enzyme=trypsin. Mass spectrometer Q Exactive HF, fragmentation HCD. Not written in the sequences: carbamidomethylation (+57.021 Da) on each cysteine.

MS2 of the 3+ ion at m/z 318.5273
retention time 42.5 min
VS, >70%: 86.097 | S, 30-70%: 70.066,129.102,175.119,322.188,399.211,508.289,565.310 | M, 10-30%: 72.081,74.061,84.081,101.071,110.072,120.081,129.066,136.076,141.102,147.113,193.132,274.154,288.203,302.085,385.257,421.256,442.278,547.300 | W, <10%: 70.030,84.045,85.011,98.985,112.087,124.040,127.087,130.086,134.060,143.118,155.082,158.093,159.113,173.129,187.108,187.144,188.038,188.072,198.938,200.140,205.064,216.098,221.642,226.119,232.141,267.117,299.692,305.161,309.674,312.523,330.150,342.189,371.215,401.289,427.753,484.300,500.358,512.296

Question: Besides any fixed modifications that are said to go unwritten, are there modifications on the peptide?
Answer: Nope.

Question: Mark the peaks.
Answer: 175.119 is y1, 288.203 is y2, 385.257 is y3, 193.132 is y3^2, 442.278 is y4, 221.642 is y4^2, 342.189 is b3, 399.211 is b4, 512.296 is b5, 158.093 is y1-NH3, 371.215 is a4, 484.300 is a5, 312.523 is precursor-H2O^3, 70.066 is immonium P, 84.045 is immonium Q-NH3, 86.097 is immonium L/I, 101.071 is immonium Q, 112.087 is immonium R-NH3

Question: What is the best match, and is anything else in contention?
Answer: RQGGLGPIR - 85%

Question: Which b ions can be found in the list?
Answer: b3, b4 and b5.

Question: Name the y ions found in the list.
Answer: y1, y2, y3 and y4.